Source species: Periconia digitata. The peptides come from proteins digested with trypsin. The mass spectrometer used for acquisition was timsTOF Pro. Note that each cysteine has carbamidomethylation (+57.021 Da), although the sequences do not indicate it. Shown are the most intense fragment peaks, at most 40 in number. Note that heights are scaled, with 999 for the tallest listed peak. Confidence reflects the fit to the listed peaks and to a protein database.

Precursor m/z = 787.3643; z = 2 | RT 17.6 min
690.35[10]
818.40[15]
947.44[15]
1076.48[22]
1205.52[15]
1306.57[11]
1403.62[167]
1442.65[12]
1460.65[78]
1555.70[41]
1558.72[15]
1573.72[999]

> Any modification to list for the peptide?
No, there is none to report.

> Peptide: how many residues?
Peptide length = 14 residues.

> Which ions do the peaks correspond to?
- 818.40: y7
- 947.44: y8
- 1076.48: y9
- 1205.52: y10
- 1306.57: y11
- 1403.62: y12
- 1460.65: y13
- 1573.72: precursor

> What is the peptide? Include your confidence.
IGPTEEEEQGLSER
Certainty: 99%
Runners-up: none

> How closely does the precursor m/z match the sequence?
That is an error of -8.1 ppm, since the calculated m/z is 787.3706.

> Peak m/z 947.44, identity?
m/z 947.44 is y8: the last 8 residues (EEQGLSER), charge 1+.

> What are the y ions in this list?
y7, y8, y9, y10, y11, y12 and y13.

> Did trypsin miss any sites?
Missed sites: 0.